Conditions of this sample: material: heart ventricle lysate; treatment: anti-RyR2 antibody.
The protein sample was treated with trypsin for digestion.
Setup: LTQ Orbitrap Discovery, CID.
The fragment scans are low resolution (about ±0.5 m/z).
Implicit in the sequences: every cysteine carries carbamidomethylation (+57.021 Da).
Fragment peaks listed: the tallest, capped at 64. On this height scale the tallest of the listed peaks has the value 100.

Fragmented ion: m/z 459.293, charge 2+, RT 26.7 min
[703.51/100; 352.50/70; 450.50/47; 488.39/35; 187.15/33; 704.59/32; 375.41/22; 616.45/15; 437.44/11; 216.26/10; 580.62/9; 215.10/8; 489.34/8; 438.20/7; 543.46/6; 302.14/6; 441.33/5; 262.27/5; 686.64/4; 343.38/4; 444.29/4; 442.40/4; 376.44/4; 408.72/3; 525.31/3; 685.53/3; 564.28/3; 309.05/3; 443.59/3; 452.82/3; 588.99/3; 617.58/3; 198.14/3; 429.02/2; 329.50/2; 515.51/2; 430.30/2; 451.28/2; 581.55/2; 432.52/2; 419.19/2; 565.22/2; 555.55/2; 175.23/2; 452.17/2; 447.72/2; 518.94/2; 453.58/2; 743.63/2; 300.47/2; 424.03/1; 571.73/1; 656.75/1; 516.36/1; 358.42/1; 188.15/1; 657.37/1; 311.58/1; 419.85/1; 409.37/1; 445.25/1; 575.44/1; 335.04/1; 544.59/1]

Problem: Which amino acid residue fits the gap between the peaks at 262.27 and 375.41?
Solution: It works out to 113.14, which fits leucine or isoleucine (L/I) (residue mass 113.08).

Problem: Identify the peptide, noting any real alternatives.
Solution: ITTKVISR
Probability: 85%

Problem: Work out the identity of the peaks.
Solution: y2 = 262.27; y3 = 375.41; y6 = 703.51; y6++ = 352.50; b2 = 215.10; b4 = 444.29; b5 = 543.46; y6-H2O = 685.53; a2 = 187.15; prec-H2O++ = 450.50; y3 isotope = 376.44; b4 isotope = 445.25; b5 isotope = 544.59; y6 isotope = 704.59